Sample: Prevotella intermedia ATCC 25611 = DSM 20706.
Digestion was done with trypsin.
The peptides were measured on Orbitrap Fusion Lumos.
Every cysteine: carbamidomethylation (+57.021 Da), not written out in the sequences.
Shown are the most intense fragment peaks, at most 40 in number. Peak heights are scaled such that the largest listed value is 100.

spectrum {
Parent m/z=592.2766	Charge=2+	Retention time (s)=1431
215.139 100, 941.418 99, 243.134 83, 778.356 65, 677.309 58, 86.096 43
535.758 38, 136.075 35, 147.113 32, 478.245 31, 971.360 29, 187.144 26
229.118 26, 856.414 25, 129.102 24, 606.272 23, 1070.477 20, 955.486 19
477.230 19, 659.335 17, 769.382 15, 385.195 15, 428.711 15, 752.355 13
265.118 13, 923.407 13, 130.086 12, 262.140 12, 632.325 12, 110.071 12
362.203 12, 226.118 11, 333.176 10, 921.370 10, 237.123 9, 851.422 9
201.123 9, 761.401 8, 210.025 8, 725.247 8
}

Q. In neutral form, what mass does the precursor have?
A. In daltons, 1182.539, from (m/z − 1.00728) × 2.

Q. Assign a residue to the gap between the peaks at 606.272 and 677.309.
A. The residue matching the gap of 71.037 is alanine (A), residue mass 71.037.

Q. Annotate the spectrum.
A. 147.113 = y1, 362.203 = y3, 477.230 = y4, 606.272 = y5, 677.309 = y6, 778.356 = y7, 941.418 = y8, 243.134 = b2, 129.102 = y1-H2O, 130.086 = y1-NH3, 923.407 = y8-H2O, 215.139 = a2, 237.123 = internal YT-CO, 265.118 = internal YT, 86.096 = immonium L/I, 136.075 = immonium Y

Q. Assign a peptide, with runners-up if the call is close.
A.
1. LEYTAEDNTK (confident, 99%)
Probably co-isolated: IDVSHEAVADK, charge 2, m/z 592.30; its peaks: 229.118 = b2, 262.140 = y2, 333.176 = y3, 632.325 = y6, 752.355 = b7, 769.382 = y7, 851.422 = b8, 856.414 = y8, 955.486 = y9